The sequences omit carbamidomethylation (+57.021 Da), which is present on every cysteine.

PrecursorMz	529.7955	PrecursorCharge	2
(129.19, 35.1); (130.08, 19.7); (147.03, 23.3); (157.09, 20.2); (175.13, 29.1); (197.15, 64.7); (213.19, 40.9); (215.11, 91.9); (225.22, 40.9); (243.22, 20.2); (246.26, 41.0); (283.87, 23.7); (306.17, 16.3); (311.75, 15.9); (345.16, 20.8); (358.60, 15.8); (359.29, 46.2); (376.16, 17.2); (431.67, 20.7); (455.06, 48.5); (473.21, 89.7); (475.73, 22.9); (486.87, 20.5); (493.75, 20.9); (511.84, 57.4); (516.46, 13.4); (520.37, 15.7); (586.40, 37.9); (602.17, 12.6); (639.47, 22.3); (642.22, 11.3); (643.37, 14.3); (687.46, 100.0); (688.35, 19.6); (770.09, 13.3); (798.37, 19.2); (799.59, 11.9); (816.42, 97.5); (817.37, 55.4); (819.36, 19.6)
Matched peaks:
687.46  y6
816.42  y7
215.11  a2
473.21  y4 or b4
817.37  y7 M+1
359.29  y3
246.26  y2
225.22  b2-H2O
586.40  y5
175.13  y1
243.22  b2
157.09  y1-H2O
688.35  y6 M+1
Assignment: EIETLNIAR
Estimated probability: 99%
Modified residues: none
Molecular formula: C45H79N13O16
Intensity explained: 52%
Bond coverage: 6 of 8
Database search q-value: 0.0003
Organism: Danio rerio
Neutral mass: 1057.576 Da

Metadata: This sample is of Danio rerio origin. Cleaved with trypsin. Measured on LTQ Orbitrap (HCD). Fragment masses are of low resolution, good to about 0.5 m/z.